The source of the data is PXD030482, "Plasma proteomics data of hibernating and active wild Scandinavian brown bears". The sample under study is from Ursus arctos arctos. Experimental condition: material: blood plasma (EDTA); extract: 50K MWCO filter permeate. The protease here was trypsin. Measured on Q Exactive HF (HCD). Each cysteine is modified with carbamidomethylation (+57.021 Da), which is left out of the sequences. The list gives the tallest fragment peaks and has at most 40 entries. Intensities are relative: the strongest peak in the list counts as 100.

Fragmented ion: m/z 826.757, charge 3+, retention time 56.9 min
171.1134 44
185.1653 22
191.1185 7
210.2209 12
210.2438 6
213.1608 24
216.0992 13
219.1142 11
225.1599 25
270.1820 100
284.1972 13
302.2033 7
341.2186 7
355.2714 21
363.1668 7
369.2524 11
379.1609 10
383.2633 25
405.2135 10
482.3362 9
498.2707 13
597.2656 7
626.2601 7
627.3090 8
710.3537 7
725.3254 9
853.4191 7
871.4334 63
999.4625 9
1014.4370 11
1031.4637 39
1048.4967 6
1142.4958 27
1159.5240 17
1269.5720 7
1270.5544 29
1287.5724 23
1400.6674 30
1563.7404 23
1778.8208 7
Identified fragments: 171.11 (b2), 185.17 (internal-LV-28), 191.12 (internal-AF-28), 213.16 (internal-LV), 216.10 (internal-SQ), 219.11 (internal-AF), 270.18 (b3), 284.20 (internal-LVA), 355.27 (a4), 363.17 (internal-FSQ), 379.16 (internal-SQY), 383.26 (b4), 405.21 (internal-QYL), 482.34 (b5), 498.27 (y4), 626.26 (internal-PFEDH), 627.31 (y5), 725.33 (internal-PFEDHV), 853.42 (y7-18), 871.43 (y7), 1014.44 (y8-17), 1031.46 (y8), 1048.50 (y17(2+)), 1142.50 (y9-17), 1159.52 (y9), 1269.57 (y10-18), 1270.55 (y10-17), 1287.57 (y10), 1400.67 (y11), 1563.74 (y12), 1778.82 (y14)
Possible identities:
1) GLVLVAFSQYLQQCPFEDHVK - 0.99
Bonds covered: 13 of 20
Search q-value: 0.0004
Protein: Albumin (ALB, A0A384C9B0)
Residues the ladder does not order: G1-L2, A6-F7, S8-Q9, P15-F16, D18-K21